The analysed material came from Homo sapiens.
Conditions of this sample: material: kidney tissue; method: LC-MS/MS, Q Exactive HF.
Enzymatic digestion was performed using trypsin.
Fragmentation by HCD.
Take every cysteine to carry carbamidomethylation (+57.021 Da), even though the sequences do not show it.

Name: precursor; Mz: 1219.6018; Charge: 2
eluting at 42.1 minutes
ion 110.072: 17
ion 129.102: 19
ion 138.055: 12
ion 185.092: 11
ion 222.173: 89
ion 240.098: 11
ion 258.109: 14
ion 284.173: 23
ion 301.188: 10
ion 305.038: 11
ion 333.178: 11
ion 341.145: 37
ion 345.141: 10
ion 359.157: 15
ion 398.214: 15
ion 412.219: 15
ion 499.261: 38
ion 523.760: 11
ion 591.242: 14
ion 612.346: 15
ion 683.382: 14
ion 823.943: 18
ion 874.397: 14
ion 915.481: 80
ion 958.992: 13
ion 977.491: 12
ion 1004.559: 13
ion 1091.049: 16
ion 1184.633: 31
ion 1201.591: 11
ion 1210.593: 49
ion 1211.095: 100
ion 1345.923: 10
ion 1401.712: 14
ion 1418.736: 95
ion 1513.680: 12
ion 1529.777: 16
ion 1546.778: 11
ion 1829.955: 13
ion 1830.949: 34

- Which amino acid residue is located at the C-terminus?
  Lysine (K)

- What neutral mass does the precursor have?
  That works out to 2437.189 Da: (m/z − 1.00728) × 2.

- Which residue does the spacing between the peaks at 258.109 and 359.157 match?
  The interval measures 101.048 and matches threonine (T), residue mass 101.048.

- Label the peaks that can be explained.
  y2 (284.173); y3 (398.214); y4 (499.261); y5 (612.346); y6 (683.382); y11 (1184.633); y13 (1418.736); y14 (1546.778); y17 (1829.955); y17++ (915.481); y18++ (958.992); y20++ (1091.049); b2 (258.109); b3 (359.157); b14 (1513.680); y1-H2O (129.102); y13-NH3 (1401.712); y14-NH3 (1529.777); b2-H2O (240.098); b3-H2O (341.145); b5-H2O (591.242); b8-H2O (874.397); p-H2O++ (1210.593); p-NH3++ (1211.095); internal SP (185.092); internal PSVQ (412.219); immonium H (110.072)

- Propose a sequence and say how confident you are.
  EQTYSPSVQPHSTAELALTNHK - 99%

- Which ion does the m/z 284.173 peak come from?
  m/z 284.173 = y2; the last 2 residues (HK), charge 1+.

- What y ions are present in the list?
  y2, y3, y4, y5, y6, y11, y13, y14, y17, y18 and y20.

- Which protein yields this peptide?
  Golgin-45 (BLZF1, Q9H2G9), residues 280 to 301.